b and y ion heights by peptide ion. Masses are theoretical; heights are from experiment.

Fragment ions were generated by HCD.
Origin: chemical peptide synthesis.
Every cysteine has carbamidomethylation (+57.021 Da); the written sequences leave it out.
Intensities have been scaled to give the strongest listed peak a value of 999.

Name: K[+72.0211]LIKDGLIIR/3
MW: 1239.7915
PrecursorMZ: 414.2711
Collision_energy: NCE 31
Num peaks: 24
175.119 415 y1
201.147 103 y3++
257.689 24 y4++
278.197 14 b4++
288.203 791 y2
314.207 264 b2
335.710 90 b5++
364.221 118 b6++
401.287 999 y3
407.761 355 y7++
420.763 9 b7++
427.292 125 b3
464.303 242 y8++
514.371 127 y4
520.845 178 y9++
555.386 11 b4
571.393 212 y5
670.413 73 b5
686.420 423 y6
727.435 208 b6
814.515 179 y7
840.519 149 b7
927.599 19 y8
953.603 11 b8

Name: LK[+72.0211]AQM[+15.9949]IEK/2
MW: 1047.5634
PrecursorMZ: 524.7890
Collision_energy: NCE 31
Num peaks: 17
147.113 211 y1
276.155 125 y2
314.207 405 b2
330.673 41 b5++
368.189 3 y6++
385.245 75 b3
387.215 3 b6++
389.239 68 y3
468.247 188 y7++
513.303 38 b4
536.275 100 y4
660.339 70 b5
664.333 123 y5
735.371 999 y6
773.423 11 b6
902.465 4 b7
935.487 246 y7

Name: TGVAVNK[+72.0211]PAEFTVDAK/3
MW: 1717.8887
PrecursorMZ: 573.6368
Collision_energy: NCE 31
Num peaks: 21
147.113 999 y1
159.076 632 b2
218.150 366 y2
258.145 361 b3
329.182 790 b4
333.177 225 y3
340.684 108 y6++
371.708 280 b7++
405.206 68 y7++
428.250 718 b5
432.245 145 y4
489.251 296 y9++
533.293 665 y5
589.309 96 y10++
680.361 283 y6
731.383 269 y13++
742.409 206 b7
809.404 280 y7
880.441 220 y8
977.494 623 y9
1177.610 81 y10